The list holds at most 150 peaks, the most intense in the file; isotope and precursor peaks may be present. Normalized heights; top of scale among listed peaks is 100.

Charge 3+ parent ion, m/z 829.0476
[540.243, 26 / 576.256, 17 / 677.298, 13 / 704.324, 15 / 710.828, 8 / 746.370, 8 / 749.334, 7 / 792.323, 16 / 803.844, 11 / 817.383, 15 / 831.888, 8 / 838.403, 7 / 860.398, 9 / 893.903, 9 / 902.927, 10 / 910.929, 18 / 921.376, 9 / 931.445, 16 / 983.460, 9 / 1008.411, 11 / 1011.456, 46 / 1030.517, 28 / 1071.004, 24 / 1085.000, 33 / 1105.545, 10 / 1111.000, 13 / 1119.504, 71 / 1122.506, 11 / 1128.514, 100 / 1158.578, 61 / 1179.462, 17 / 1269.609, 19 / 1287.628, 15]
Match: SHSEVHDESGNKIGEITSGGFSPN
Certainty: 99%
Modified residues: none
Elemental formula: C103H157N31O41
Explained intensity: 59%
Cleavages seen: 13 of 23
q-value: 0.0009
Measured neutral mass: 2484.121 Da
Termini: one end was not made by the enzyme
Peak annotations:
mz,ion
540.243,b(5)
677.298,b(6)
710.828,b(13)^2+
792.323,b(7)
803.844,b(15)^2+
838.403,y(17)-H2O^2+
860.398,b(16)^2+
910.929,b(17)^2+
921.376,b(8)
1008.411,b(9)
1011.456,b(20)^2+
1085.000,b(21)^2+
1119.504,b(22)-H2O^2+
1122.506,y(22)-NH3^2+
1128.514,b(22)^2+
1179.462,b(11)

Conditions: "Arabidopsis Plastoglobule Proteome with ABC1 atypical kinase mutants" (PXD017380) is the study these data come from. organism=Arabidopsis thaliana. Conditions of this sample: strain: Col-0; time: 2.5 weeks growth; medium: soil, 16 hour photoperiod. Enzyme: trypsin. Acquisition was done on Q Exactive.